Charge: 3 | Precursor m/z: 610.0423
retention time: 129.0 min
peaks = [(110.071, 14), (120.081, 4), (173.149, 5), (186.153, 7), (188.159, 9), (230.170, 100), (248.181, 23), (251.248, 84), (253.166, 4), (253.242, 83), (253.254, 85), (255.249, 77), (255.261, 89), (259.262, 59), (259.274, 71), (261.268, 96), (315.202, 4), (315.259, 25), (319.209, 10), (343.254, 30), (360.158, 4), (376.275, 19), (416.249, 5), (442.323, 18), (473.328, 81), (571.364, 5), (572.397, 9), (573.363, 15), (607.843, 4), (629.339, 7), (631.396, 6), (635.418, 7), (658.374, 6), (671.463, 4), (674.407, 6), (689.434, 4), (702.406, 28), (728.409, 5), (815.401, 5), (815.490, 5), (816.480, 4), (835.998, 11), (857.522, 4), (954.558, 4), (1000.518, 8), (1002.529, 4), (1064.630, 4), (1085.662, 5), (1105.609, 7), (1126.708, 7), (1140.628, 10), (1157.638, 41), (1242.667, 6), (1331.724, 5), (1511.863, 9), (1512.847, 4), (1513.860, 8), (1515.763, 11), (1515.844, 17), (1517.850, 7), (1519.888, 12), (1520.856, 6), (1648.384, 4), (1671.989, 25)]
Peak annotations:
ion	m/z
cleaved tag	230.170
y2	473.328
b1	343.254
b4	702.406
a1	315.259
y1	376.275
b2	442.323
b3	573.363
b8-NH3	1140.628
y3	572.397
y8	1126.708
a4	674.407
b5	815.490
y4	671.463
y6	857.522
b6-NH3	954.558
internal VME	360.158
Proposed peptide: (tmt)-IVMELRADVVPK(tmt) [very high]
Modifications: a TMT 6/10/11-plex tag on the N-terminus and a TMT 6/10/11-plex tag on K12; Precursor error: -0.4 ppm; Matched intensity: 28%; Backbone bonds with an ion: 10 of 11; Protein: Peptidyl-prolyl cis-trans isomerase (MGAL_10B026660, A0A8B6BIH5); Position in protein: 34-45; Taxon: Mytilus galloprovincialis; Measured neutral mass: 1827.105 Da

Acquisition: The origin of the sample is Mytilus galloprovincialis. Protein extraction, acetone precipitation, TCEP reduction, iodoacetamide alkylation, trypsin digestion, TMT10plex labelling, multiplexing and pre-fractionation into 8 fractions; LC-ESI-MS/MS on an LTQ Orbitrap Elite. Conditions of this sample: material: oocytes; multiplexed conditions: seawater control, DMSO 1.5 M, ethylene glycol 1.5 M, each cryoprotectant with flash freezing or monitored slow freezing; fraction: 7. Digestion protease: trypsin. MS used: LTQ Orbitrap Elite.